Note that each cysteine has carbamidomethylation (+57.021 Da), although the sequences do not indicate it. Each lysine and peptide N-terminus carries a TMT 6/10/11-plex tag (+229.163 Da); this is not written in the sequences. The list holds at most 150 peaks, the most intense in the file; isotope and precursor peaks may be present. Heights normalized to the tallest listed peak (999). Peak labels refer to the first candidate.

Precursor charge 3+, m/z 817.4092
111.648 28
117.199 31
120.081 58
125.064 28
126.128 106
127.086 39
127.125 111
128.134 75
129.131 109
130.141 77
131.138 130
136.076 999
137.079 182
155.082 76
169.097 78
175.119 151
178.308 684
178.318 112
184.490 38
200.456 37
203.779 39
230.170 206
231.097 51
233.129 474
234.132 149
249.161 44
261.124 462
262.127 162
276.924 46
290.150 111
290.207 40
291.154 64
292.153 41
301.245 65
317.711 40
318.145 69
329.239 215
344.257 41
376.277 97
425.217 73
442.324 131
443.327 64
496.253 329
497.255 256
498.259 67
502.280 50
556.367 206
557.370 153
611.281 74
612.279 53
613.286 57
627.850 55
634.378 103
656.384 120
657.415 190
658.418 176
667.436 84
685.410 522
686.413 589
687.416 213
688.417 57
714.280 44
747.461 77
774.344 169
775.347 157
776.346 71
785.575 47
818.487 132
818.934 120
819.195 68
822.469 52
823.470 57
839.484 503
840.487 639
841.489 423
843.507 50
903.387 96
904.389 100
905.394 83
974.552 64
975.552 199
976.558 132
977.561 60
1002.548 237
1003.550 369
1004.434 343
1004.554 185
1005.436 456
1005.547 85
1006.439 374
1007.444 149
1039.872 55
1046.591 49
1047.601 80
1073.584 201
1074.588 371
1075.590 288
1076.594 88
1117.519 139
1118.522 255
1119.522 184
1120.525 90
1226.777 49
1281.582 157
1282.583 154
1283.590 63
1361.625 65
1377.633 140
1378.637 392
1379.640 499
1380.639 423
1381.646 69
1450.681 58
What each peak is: 175.119 [y1 +R], 425.217 [y3 +SY], 496.253 [y4 +A], 611.281 [y5 +D], 774.344 [y6 +Y], 903.387 [y7 +E], 1004.434 [y8 +T], 1117.519 [y9 +I], 1377.633 [y11 +PY], 329.239 [b1 +V], 442.324 [b2 +L], 556.367 [b3 +N], 685.410 [b4 +E], 839.484 [b6 +PG], 1002.548 [b7 +Y], 1073.584 [b8 +A], 301.245 [a1], 657.415 [a4], 974.552 [a7], 318.145 [int. PGY], 136.076 [immonium Y], 230.170 [whole tag], 126.128 [reporter ion], 127.125 [reporter ion], 128.134 [reporter ion], 129.131 [reporter ion], 130.141 [reporter ion], 131.138 [reporter ion], 137.079 [immonium Y isotope], 443.327 [b2 isotope], 557.370 [b3 isotope], 612.279 [y5 isotope], 775.347 [y6 isotope], 776.346 [y6 2nd isotope], 904.389 [y7 isotope], 905.394 [y7 2nd isotope]
First choice: VLNEPGYAPYITEYDASYR
ID confidence: very strong
Chemical formula: C110[13C]4H165N24[15N]O35
Calculated monoisotopic mass: 2449.2004 Da
Error: +2.2 ppm
Share of listed intensity explained: 35%
Cleavages seen: 15 of 18
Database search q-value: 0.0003
Observed mass: 2449.206 Da
Order not shown by the fragments: P5-G6, P9-Y10, S17-Y18

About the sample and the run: In terms of species, the sample is from Arabidopsis thaliana. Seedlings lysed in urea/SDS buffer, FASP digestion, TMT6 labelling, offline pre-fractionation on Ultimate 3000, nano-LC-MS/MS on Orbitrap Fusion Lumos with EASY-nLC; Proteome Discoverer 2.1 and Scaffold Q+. Conditions of this sample: strain: Col-4; material: seedlings; genotype: wild type; medium: half-strength Murashige and Skoog, 1% sucrose, agar; fraction: 5. The peptides result from digestion with trypsin. Measured on Orbitrap Fusion Lumos (HCD).